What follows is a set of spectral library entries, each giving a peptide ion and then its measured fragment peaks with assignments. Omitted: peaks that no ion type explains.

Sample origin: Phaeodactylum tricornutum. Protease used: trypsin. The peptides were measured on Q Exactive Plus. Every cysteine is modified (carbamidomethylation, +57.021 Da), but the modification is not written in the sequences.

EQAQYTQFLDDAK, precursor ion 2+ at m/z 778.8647
[
120.080=17 immonium F
129.102=29 y1-H2O
130.086=7 y1-NH3
136.075=20 immonium Y
147.112=17 y1
200.102=38 int QA
200.138=5 y2-H2O
201.121=4 y2-NH3
218.149=31 y2
229.116=5 int LD
230.112=16 a2
240.096=100 b2-H2O
241.079=11 b2-NH3
247.106=6 int YT-H2O
258.107=28 b2
264.133=4 int QY-CO
265.117=5 int YT
292.128=5 int QY
311.133=58 b3-H2O
328.160=23 int QAQ
329.143=10 b3
333.175=18 y3
344.144=4 int LDD
363.164=4 int AQY
375.163=7 int QYT-H2O
377.181=7 int TQF
393.175=7 int QYT
439.192=15 b4-H2O
448.201=27 y4
491.209=7 int FLDD
561.286=25 y5
602.252=9 b5-H2O
708.352=32 y6
818.404=5 y7-H2O
819.385=13 y7-NH3
836.408=12 y7
937.457=48 y8
1082.500=7 y9-H2O
1100.521=40 y9
1211.547=12 y10-NH3
1228.578=7 y10
1299.613=20 y11
]
Certainty: very high